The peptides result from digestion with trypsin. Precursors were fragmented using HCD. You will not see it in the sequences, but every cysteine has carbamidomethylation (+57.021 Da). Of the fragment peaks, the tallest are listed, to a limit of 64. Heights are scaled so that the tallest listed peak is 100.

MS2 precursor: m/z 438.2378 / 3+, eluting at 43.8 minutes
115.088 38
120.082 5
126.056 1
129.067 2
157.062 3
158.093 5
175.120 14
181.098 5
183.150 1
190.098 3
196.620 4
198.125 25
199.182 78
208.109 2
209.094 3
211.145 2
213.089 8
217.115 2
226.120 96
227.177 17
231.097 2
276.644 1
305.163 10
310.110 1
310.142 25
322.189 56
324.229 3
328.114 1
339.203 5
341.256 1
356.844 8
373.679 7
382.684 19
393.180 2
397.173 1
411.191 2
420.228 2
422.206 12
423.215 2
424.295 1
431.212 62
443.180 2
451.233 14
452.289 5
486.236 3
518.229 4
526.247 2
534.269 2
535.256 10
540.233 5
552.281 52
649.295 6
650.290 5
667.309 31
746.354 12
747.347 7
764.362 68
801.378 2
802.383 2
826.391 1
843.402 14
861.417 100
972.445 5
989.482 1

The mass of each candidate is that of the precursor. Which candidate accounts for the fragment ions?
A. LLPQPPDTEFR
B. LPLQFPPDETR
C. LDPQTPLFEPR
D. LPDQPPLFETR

Option A. Per candidate, the matched b and y ions number 15 for A, 7 for B, 1 for C and 4 for D.

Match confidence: 99%
Assignments: 120.082 -> F immonium | 158.093 -> y1-17 | 175.120 -> y1 | 183.150 -> int. LP-28 | 199.182 -> a2 | 211.145 -> int. LP | 213.089 -> int. PD | 217.115 -> y3-18^2 | 226.120 -> y3^2 | 227.177 -> b2 | 231.097 -> int. TE | 276.644 -> y4^2 | 305.163 -> y2-17 | 310.142 -> int. PPD | 322.189 -> y2 | 324.229 -> b3 | 339.203 -> int. LPQ | 373.679 -> y6-18^2 | 382.684 -> y6^2 | 411.191 -> int. PPDT | 420.228 -> int. PQPP | 422.206 -> y7-18^2 | 424.295 -> a4 | 431.212 -> y7^2 | 443.180 -> int. PDTE | 451.233 -> y3 | 452.289 -> b4 | 486.236 -> y8-18^2 | 534.269 -> y4-18 | 535.256 -> y4-17 | 540.233 -> int. PPDTE | 552.281 -> y4 | 649.295 -> y5-18 | 667.309 -> y5 | 746.354 -> y6-18 | 764.362 -> y6 | 843.402 -> y7-18 | 861.417 -> y7 | 972.445 -> y8-17 | 989.482 -> y8